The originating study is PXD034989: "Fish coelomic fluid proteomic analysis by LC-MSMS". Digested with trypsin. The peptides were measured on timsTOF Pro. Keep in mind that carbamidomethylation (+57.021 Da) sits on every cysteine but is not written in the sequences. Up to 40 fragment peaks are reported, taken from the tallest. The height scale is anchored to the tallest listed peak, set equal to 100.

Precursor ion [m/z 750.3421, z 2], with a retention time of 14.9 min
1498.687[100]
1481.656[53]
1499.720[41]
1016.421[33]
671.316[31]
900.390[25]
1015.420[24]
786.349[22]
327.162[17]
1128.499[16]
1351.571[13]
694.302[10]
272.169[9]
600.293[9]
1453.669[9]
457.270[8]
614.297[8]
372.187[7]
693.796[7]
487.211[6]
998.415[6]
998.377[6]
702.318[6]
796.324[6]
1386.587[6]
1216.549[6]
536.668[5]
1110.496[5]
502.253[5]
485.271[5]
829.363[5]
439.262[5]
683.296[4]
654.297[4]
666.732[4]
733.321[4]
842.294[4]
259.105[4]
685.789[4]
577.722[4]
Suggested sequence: IGNSLDNDGNNNPR
Est. probability: 99%
Modifications: none; Elemental formula: C58H94N22O25; Theoretical neutral mass: 1498.6760 Da; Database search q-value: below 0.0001; Order not shown by the fragments: G2-S4, P13-R14
Explained peaks: 272.169 y2 | 372.187 b4 | 485.271 b5 | 600.293 b6 | 614.297 y5 | 654.297 y6-17 | 671.316 y6 | 693.796 y13^2 | 694.302 y13^2 isotope | 786.349 y7 | 829.363 b8 | 900.390 y8 | 998.377 y9-17 | 1015.420 y9 | 1110.496 y10-18 | 1128.499 y10 | 1386.587 y13